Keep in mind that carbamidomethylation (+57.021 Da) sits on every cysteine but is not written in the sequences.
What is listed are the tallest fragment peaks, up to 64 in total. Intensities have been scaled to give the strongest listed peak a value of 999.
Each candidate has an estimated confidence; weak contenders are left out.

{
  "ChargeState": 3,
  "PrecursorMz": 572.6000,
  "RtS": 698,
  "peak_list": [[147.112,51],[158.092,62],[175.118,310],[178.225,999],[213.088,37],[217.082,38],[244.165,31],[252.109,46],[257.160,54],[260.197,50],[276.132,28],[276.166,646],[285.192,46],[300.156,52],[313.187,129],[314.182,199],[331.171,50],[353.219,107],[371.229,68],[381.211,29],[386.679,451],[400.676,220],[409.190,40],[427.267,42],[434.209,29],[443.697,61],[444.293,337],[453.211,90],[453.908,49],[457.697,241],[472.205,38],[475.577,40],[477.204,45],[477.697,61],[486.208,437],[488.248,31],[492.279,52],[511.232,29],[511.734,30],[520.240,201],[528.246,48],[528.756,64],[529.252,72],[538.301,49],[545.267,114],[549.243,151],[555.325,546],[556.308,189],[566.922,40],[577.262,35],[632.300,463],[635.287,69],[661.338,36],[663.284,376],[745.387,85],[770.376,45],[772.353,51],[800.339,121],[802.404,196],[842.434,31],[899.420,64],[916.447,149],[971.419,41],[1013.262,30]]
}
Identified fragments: 175.118 = y1 +R; 276.166 = y2 +T; 488.248 = y4 +PD; 545.267 = y5 +G; 632.300 = y6 +S; 745.387 = y7 +I; 802.404 = y8 +G; 916.447 = y9 +N; 549.243 = b4; 663.284 = b6 +GG; 800.339 = b7 +H; 400.676 = b7++; 457.697 = b8++ +N; 486.208 = b9++ +G; 158.092 = y1-NH3; 528.246 = y5-NH3; 899.420 = y9-NH3; 477.204 = b9-H2O++; 477.697 = b9-NH3++; 577.262 = b11-H2O++; 635.287 = a6; 772.353 = a7; 566.922 = prec-NH3+++; 213.088 = int(PD); 217.082 = int(DT); 252.109 = int(HN)
Assignment: YRNDGGHNGISGPDTR (high, 99%)
Modified residues: none
Monoisotopic mass: 1714.7772 Da
Precursor error: +0.6 ppm
Share of listed intensity explained: 48%
Backbone bonds with an ion: 10 of 15
Observed mass: 1714.778 Da
Stretches of unproven order: Y1-D4, P13-D14

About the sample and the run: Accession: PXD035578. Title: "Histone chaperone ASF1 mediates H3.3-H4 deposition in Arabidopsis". Origin (species): Arabidopsis thaliana. Conditions of this sample: strain: Col-0; method: IP-MS, 140 min gradient, Orbitrap. Peptides were produced with trypsin as the protease. Ion dissociation was performed by HCD.